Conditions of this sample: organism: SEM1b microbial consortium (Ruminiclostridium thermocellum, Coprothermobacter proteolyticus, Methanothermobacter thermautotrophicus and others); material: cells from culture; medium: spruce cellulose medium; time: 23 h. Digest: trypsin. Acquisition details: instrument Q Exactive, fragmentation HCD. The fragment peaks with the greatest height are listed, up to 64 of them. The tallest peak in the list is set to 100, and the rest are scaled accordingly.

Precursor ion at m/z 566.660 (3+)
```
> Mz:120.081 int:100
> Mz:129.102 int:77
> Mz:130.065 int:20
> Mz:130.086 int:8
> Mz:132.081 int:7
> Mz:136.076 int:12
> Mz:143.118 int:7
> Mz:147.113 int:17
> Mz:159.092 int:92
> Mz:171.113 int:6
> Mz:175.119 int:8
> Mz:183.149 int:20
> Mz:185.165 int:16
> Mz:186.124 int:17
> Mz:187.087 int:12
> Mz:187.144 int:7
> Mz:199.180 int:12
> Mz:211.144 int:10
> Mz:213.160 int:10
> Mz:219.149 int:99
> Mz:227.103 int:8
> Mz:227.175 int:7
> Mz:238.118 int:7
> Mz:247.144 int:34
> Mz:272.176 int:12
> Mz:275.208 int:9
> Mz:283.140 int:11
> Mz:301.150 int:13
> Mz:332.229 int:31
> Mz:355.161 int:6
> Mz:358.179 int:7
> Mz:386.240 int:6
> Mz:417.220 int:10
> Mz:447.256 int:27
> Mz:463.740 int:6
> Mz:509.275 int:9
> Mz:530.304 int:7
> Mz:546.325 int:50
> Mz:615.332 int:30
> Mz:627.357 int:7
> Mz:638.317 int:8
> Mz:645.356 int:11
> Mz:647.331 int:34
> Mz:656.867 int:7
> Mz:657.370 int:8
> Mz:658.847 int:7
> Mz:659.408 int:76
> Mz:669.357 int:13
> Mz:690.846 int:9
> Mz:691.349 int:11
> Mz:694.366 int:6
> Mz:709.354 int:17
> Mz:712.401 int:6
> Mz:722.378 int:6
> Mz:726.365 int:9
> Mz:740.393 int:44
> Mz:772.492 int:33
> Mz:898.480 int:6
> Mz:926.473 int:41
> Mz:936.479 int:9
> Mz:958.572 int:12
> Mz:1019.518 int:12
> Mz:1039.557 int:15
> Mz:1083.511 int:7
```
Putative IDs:
  KIGSPQ[+0.9840]GAWIIVDGKK: 95%
Modifications: deamidation on Q6
Theoretical neutral mass: 1696.9512 Da
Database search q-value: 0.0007
From protein: 8-amino-7-oxononanoate synthase (COPRO5265_1289, B5Y9Z4)
Location: 24-39
Stretches of unproven order: K1-S4, P5-G7
Assigned peaks: 147.113 [y1]; 275.208 [y2]; 332.229 [y3]; 447.256 [y4]; 546.325 [y5]; 659.408 [y6]; 772.492 [y7]; 958.572 [y8]; 656.867 [y12 2+]; 386.240 [b4]; 669.357 [b7]; 740.393 [b8]; 926.473 [b9]; 463.740 [b9 2+]; 1039.557 [b10]; 129.102 [y1-H2O]; 130.086 [y1-NH3]; 722.378 [b8-H2O]; 712.401 [a8]; 898.480 [a9]; 301.150 [internal-DGK]; 355.161 [internal-PQ[+0.9840]GA]; 159.092 [W immonium]; 657.370 [y12 2+ M+1]